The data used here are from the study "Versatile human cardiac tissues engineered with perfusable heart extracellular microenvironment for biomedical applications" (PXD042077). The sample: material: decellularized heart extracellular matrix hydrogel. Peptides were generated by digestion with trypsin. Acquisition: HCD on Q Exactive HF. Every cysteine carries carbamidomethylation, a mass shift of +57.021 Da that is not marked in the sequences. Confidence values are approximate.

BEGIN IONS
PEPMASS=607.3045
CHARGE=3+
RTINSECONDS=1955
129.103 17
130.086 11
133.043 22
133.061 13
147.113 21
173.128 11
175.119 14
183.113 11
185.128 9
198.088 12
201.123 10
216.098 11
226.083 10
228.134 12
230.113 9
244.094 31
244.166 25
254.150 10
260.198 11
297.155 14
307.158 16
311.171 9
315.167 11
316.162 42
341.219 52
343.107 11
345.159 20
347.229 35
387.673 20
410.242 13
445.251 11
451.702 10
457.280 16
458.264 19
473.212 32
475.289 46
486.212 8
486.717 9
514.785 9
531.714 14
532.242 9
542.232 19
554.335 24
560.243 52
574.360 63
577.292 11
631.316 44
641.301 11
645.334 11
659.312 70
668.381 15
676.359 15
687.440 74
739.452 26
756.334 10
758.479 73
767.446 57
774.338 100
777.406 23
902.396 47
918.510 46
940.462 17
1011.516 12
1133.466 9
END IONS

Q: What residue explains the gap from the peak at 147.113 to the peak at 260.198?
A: Taking the difference yields 113.085, in agreement with leucine or isoleucine (L/I), residue mass 113.084.

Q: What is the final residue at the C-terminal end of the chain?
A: Lysine [K].

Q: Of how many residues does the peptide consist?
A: Length: 17 residues.

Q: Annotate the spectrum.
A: 147.113 -> y1, 260.198 -> y2, 347.229 -> y3, 475.289 -> y4, 574.360 -> y5, 687.440 -> y6, 758.479 -> y7, 918.510 -> y8, 473.212 -> b5, 560.243 -> b6, 659.312 -> b7, 774.338 -> b8, 387.673 -> b8++, 902.396 -> b9, 451.702 -> b9++, 531.714 -> b10++, 1133.466 -> b11, 129.103 -> y1-H2O, 130.086 -> y1-NH3, 457.280 -> y4-H2O, 458.264 -> y4-NH3, 514.785 -> y9-H2O++, 542.232 -> b6-H2O, 641.301 -> b7-H2O, 756.334 -> b8-H2O, 631.316 -> a7, 173.128 -> int(SI-CO), 183.113 -> int(SI-H2O), 185.128 -> int(AL), 198.088 -> int(QS-H2O), 201.123 -> int(SI), 216.098 -> int(QS), 228.134 -> int(VQ), 244.094 -> int(DQ), 297.155 -> int(VQS-H2O), 315.167 -> int(VQS), 341.219 -> int(LVQ), 345.159 -> int(CAL), 133.043 -> imm C(cam)

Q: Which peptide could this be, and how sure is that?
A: GSRGDSVDQCALVQSIK (confident, 99%)

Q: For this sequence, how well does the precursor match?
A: The error is +1.2 ppm relative to the theoretical m/z of 607.3037.